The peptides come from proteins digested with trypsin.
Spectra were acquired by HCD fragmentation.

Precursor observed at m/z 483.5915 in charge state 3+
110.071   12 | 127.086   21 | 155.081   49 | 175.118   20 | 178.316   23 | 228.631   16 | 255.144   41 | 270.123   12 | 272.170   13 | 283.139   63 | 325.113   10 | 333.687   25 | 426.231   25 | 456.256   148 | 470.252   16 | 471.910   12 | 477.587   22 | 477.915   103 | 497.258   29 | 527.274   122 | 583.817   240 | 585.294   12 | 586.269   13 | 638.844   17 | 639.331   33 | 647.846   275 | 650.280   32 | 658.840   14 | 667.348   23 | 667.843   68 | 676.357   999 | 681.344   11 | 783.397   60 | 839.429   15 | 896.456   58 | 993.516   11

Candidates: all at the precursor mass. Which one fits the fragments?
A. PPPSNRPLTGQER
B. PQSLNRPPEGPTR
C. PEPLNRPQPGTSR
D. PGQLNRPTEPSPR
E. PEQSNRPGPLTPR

Which one? D, PGQLNRPTEPSPR.

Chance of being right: 99%
Labelled peaks:
- 175.118: y1 +R
- 272.170: y2 +P
- 456.256: y4 +PS
- 228.631: y4^2
- 585.294: y5 +E
- 783.397: y7 +PT
- 470.252: y8^2 +R
- 527.274: y9^2 +N
- 583.817: y10^2 +L
- 647.846: y11^2 +Q
- 676.357: y12^2 +G
- 155.081: b2 +PG
- 283.139: b3 +Q
- 333.687: b6^2 +LNR
- 993.516: b9 +PTE
- 497.258: b9^2
- 638.844: y11-18^2
- 639.331: y11-17^2
- 667.348: y12-18^2
- 667.843: y12-17^2
- 127.086: a2
- 255.144: a3
- 477.587: prec-18^3
- 477.915: prec-17^3